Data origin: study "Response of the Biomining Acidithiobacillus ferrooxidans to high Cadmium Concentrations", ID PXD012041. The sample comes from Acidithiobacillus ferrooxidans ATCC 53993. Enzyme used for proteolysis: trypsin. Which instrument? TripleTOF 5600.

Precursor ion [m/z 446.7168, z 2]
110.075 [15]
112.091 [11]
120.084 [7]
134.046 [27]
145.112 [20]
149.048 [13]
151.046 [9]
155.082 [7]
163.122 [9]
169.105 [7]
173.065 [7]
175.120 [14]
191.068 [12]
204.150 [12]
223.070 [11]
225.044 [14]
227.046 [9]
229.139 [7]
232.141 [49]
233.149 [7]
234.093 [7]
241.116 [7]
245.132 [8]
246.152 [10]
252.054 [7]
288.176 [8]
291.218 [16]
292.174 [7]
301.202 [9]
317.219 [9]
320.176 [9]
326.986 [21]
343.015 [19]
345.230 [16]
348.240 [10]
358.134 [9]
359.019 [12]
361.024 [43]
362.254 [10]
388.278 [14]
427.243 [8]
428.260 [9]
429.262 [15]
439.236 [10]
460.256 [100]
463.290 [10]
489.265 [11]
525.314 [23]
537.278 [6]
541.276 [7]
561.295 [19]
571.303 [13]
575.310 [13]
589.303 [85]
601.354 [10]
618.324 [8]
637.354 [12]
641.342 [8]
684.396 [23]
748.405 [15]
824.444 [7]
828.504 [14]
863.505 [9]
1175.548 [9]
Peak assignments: 134.046: y1+, 191.068: y2+, 232.141: b1+, 345.230: b2+, 460.256: b3+, 589.303: b4+, 204.150: a1+, 145.112: cleaved tag
Candidates, best first:
#1 (+144.10)-SIDELGD, 99%
Modified residues: an iTRAQ 4-plex tag on the N-terminus | Formula: C34[13C]3H61N8[15N]O16 | Precursor mass error: -13.1 ppm | Explained intensity: 34% | Backbone bonds with an ion: 6 of 6 | Organism: Acidithiobacillus ferrooxidans | Order not fixed by the main ion series: none